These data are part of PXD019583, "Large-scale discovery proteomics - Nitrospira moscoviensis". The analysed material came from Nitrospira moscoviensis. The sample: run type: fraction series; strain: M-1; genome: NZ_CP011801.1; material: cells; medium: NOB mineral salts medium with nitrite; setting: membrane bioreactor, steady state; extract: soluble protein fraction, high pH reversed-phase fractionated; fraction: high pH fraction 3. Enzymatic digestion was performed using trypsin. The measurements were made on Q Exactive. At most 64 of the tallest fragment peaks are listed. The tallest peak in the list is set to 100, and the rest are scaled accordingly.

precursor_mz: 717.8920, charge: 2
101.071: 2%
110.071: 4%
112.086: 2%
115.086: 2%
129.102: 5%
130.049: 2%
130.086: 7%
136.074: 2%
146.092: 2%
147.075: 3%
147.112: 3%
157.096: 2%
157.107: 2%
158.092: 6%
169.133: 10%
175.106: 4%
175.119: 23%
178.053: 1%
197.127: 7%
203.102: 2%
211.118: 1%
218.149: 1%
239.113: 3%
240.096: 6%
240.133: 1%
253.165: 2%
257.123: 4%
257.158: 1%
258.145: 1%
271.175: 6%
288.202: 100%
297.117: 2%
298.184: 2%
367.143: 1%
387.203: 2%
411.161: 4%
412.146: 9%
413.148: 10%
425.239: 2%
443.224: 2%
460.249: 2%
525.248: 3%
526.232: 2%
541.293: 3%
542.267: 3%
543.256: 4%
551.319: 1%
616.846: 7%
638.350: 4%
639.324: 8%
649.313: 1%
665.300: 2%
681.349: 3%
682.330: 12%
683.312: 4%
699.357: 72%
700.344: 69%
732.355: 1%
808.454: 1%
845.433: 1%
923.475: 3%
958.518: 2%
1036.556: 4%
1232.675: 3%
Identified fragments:
m/z 616.846: y10++
m/z 130.086: y1-NH3+
m/z 129.102: y1-H2O+
m/z 175.106: a2+
m/z 1036.556: y8+
m/z 147.112: y1+
m/z 923.475: y7+
m/z 1232.675: y10+
m/z 101.071: imm Q
m/z 203.102: b2+
m/z 136.074: imm Y
m/z 551.319: y4+
m/z 808.454: y6+
m/z 258.145: y2-NH3+
m/z 257.158: y2-H2O+
Best match: TTPVIDKEYLQK, 0.90
Modifications: none; Chemical formula: C65H107N15O21; Calculated mass: 1433.7766 Da; Mass error: -5.0 ppm; Matched intensity: 10%; Bond coverage: 6 of 11; Protein: Riboflavin synthase (ribE, A0A0K2GFF9); Precursor neutral mass: 1433.769 Da